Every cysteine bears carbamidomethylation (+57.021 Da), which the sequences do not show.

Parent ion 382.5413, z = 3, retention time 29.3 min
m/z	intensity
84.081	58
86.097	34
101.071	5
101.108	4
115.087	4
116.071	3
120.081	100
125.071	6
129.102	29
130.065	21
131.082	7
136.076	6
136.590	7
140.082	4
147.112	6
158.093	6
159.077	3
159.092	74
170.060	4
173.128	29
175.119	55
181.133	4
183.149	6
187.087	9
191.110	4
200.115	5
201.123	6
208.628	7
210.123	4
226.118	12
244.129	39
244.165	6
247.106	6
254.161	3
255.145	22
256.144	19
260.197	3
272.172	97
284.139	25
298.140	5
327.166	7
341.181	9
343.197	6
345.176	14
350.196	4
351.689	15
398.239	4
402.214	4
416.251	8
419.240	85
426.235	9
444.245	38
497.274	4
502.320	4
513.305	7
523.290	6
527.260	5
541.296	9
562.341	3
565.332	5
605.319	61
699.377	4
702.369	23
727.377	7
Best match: KDTVPWFPR
Estimated confidence: high
Modifications: none
Molecular formula: C55H80N14O13
Theoretical neutral mass: 1144.6029 Da
Precursor mass error: -0.7 ppm
Share of listed intensity explained: 79%
Bond coverage: 7 of 8
Taxon: Homo sapiens
Observed mass: 1144.602 Da
Residues whose order the peaks leave open: K1-D2
Annotation: 84.081 is Imm-K-NH3, 101.108 is a1, 120.081 is Imm-F, 136.590 is y2++, 158.093 is y1-NH3, 159.092 is Imm-W, 173.128 is TV-CO internal, 175.119 is y1, 201.123 is TV internal, 210.123 is y3++, 226.118 is b2-H2O, 244.129 is b2, 254.161 is y2-H2O, 255.145 is y2-NH3, 256.144 is PW-CO internal, 272.172 is y2, 284.139 is PW internal, 327.166 is b3-H2O, 345.176 is b3, 351.689 is y5++, 402.214 is y3-NH3, 416.251 is a4, 419.240 is y3, 426.235 is b4-H2O, 444.245 is b4, 513.305 is a5, 523.290 is b5-H2O, 541.296 is b5, 605.319 is y4, 699.377 is a6, 702.369 is y5, 727.377 is b6

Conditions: The sample is from Homo sapiens. Recorded for this sample: run type: fraction series; strain: Hep3B; material: cells; health: hepatocellular carcinoma; method: Q Exactive, data-dependent LC-MS/MS; fraction: fraction 11. Peptide fragmentation: HCD.